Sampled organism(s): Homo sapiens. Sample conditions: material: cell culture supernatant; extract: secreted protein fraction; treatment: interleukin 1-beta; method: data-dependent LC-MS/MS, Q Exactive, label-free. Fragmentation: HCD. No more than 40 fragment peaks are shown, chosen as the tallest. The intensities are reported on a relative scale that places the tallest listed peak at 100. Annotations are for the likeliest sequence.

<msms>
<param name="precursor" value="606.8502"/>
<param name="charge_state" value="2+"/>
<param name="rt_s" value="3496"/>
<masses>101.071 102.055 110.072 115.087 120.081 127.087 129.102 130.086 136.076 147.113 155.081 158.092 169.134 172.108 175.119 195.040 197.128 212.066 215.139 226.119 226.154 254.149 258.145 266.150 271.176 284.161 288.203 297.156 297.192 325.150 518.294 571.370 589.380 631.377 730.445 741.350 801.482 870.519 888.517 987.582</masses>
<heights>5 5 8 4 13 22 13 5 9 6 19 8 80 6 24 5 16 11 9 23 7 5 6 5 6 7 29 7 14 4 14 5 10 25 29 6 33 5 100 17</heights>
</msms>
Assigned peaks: 888.52 y8; 169.13 int PV-CO; 801.48 y7; 730.45 y6; 288.20 y2; 631.38 y5; 175.12 y1; 226.12 b3; 127.09 int GP-CO; 155.08 int GP; 987.58 y9; 197.13 int PV; 518.29 y4; 215.14 int LT; 158.09 y1-NH3; 284.16 int PVS; 271.18 y2-NH3; 258.15 int VSA; 102.06 E immonium; 101.07 a2; 266.15 int PVS-H2O; 254.15 int GPV
Proposed sequence: AGPVSAVLTELR
Estimated confidence: 0.99
PTMs: none; Molecular formula: C53H93N15O17; Calculated monoisotopic mass: 1211.6874 Da; Bond coverage: 8 of 11; Protein: C-X-C motif chemokine 6 (CXCL6, P80162); Species: Homo sapiens; Neutral mass: 1211.686 Da